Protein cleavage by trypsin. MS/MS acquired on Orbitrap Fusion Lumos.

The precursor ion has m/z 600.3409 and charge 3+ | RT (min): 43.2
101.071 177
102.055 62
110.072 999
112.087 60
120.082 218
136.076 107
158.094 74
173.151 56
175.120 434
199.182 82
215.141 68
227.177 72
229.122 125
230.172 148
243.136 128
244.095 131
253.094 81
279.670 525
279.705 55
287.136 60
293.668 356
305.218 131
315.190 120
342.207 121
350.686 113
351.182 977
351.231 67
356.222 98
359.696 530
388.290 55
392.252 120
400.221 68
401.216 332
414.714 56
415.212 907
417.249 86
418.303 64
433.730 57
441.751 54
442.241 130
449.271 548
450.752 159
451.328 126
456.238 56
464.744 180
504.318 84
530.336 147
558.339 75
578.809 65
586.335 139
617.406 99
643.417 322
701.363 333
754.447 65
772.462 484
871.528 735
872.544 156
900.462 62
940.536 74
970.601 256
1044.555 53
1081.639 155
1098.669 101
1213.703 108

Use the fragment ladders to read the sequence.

Since the precursor at m/z 600.3409 has charge 3+, its neutral mass is 1798.001 Da.

y series from the C-terminal end, starting value H2O + H+ (19.018):
y1 175.120: +156.102 = R
y3 417.249: +242.129 = a gap that fits E + L/I (order open)
y4 530.336: +113.087 = L/I
y5 643.417: +113.081 = L/I
y6 772.462: +129.045 = E
y7 871.528: +99.066 = V
y8 970.601: +99.073 = V
y9 1098.669: +128.068 = Q
y10 1213.703: +115.034 = D
Subtract the last y ion from the whole peptide (MH+): 585.31 = a gap that this step does not resolve

Start at 1.007 (a proton) and follow the b series from the N-terminus:
b1 392.252: +391.245 = S with the terminal +304.21
b2 449.271: +57.019 = G
b3 586.335: +137.064 = H
b4 701.363: +115.028 = D

Reading, N- to C-terminus: [TMTpro]-SGHDQVVELL(242.129 Da)R (unresolved stretches are given as masses). Any L could be I.

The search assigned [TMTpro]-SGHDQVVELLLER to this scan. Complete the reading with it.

LE weighs 242.127, for the gap of 242.129.
Its calculated mass is 1797.991 Da, and the precursor gives 1798.001.

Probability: 99%
Labelled peaks:
m/z 110.072: H immonium
m/z 351.182: b4(2+)
m/z 415.212: b5(2+)
m/z 871.528: y7
m/z 449.271: b2
m/z 772.462: y6
m/z 175.120: y1
m/z 293.668: b3(2+)
m/z 701.363: b4
m/z 643.417: y5
m/z 970.601: y8
m/z 464.744: b6(2+)
m/z 101.071: Q immonium
m/z 1081.639: y9-NH3
m/z 530.336: y4
m/z 586.335: b3
m/z 244.095: DQ internal
m/z 305.218: intact tag
m/z 243.136: EL internal
m/z 229.122: VE internal
m/z 342.207: VEL internal
m/z 392.252: b1
m/z 1213.703: y10
m/z 1098.669: y9
m/z 356.222: ELL internal
m/z 417.249: y3
m/z 199.182: LL-CO internal
m/z 253.094: HD internal
m/z 558.339: a3
m/z 158.094: y1-NH3
m/z 227.177: LL internal
m/z 215.141: EL-CO internal
m/z 400.221: y3-NH3
m/z 754.447: y6-H2O
m/z 578.809: b8(2+)
m/z 102.055: E immonium
m/z 112.087: R-NH3 immonium
m/z 287.136: y2-NH3
m/z 456.238: b6-NH3(2+)